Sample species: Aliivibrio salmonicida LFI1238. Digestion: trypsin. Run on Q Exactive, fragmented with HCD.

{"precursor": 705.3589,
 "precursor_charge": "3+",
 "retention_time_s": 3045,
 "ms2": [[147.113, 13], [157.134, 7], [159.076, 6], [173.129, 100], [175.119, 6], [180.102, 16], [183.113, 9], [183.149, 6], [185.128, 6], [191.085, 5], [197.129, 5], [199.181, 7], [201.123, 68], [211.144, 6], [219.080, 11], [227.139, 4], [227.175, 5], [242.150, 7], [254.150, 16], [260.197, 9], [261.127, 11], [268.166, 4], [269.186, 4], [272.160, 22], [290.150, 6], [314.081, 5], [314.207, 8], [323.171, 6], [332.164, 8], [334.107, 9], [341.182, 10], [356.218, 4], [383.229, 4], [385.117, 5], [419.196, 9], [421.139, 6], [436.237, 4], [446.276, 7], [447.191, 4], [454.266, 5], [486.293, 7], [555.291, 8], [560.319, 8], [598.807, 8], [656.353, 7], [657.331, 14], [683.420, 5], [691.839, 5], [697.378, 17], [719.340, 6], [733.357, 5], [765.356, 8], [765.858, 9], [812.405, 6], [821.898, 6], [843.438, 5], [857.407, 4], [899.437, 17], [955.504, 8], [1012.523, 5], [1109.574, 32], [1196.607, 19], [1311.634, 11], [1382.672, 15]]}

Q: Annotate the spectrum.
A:
y1 +K: 147.113
y2 +L: 260.197
y3 +W: 446.276
y4 +N: 560.319
y5 +H: 697.378
y6 +D: 812.405
y7 +S: 899.437
y8 +L: 1012.523
y9 +P: 1109.574
y9^2: 555.291
y10 +S: 1196.607
y10^2: 598.807
y11 +D: 1311.634
y12 +A: 1382.672
y12^2: 691.839
y13^2 +M(+15.99): 765.356
y14^2 +L: 821.898
b2 +SL: 201.123
b3 +I: 314.207
y13-CH4SO^2: 733.357
b2-H2O: 183.113
b4-H2O: 383.229
b5-H2O: 454.266
a2: 173.129
internal AL-CO: 157.134
internal SA: 159.076
internal PL-CO: 183.149
internal AL: 185.128
internal M(+15.99)A-CO: 191.085
internal LI-CO: 199.181
internal PL: 211.144
internal M(+15.99)A: 219.080
internal LI: 227.175
internal ISA-H2O: 254.150
internal LM(+15.99): 261.127
internal ISA: 272.160
internal ALM(+15.99): 332.164
internal M(+15.99)AD: 334.107
internal SALM(+15.99): 419.196
internal M(+15.99)ADS: 421.139
internal LM(+15.99)AD: 447.191
y13^2 isotope: 765.858

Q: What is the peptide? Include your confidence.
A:
#1 SLISALM(+15.99)ADSPLSDHNWLK 0.99

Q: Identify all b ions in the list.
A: b2 and b3.

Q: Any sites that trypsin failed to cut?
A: None present.

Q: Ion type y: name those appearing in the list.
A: y1, y2, y3, y4, y5, y6, y7, y8, y9, y10, y11, y12, y13 and y14.